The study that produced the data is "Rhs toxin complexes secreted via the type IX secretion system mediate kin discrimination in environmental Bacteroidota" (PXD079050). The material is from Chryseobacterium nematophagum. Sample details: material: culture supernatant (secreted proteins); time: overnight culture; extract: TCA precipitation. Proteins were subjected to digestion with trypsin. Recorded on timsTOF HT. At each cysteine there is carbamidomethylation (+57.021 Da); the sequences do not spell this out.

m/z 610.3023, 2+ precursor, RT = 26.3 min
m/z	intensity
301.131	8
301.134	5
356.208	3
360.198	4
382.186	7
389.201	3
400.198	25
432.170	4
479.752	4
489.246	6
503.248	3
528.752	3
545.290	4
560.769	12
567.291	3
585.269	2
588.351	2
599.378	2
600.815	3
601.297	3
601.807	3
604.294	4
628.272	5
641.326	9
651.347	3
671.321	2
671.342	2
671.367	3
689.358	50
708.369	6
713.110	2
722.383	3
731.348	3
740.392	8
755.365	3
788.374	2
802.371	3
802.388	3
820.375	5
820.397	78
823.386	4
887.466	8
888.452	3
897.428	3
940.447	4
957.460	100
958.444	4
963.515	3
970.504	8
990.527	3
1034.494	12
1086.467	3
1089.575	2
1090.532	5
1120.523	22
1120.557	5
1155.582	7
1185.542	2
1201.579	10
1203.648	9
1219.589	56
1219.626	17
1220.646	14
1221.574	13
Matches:
* VYHMSLEANR 99%
Modifications: none; Error: +7.0 ppm; Intensity explained: 62%; Cleavages seen: 6 of 9; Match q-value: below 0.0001; Order not fixed by the main ion series: S5-L6, A8-R10
Ion assignments:
301.131	8	internal-YH
301.134	5	?
356.208	3	?
360.198	4	y_3
382.186	7	b_3-H2O
389.201	3	?
400.198	25	b_3
432.170	4	internal-YHM
479.752	4	?
489.246	6	y_4
503.248	3	?
528.752	3	?
545.290	4	?
560.769	12	y_9++
567.291	3	?
585.269	2	?
588.351	2	?
599.378	2	?
600.815	3	?
601.297	3	prec-H2O++
601.807	3	?
604.294	4	?
628.272	5	?
641.326	9	?
651.347	3	?
671.321	2	?
671.342	2	y_6-H2O
671.367	3	?
689.358	50	y_6
708.369	6	?
713.110	2	?
722.383	3	?
731.348	3	b_6
740.392	8	?
755.365	3	?
788.374	2	?
802.371	3	?
802.388	3	y_7-H2O
820.375	5	?
820.397	78	y_7
823.386	4	?
887.466	8	?
888.452	3	?
897.428	3	?
940.447	4	y_8-NH3
957.460	100	y_8
958.444	4	?
963.515	3	?
970.504	8	?
990.527	3	?
1034.494	12	?
1086.467	3	?
1089.575	2	?
1090.532	5	?
1120.523	22	y_9
1120.557	5	?
1155.582	7	?
1185.542	2	?
1201.579	10	?
1203.648	9	?
1219.589	56	prec
1219.626	17	?
1220.646	14	?
1221.574	13	?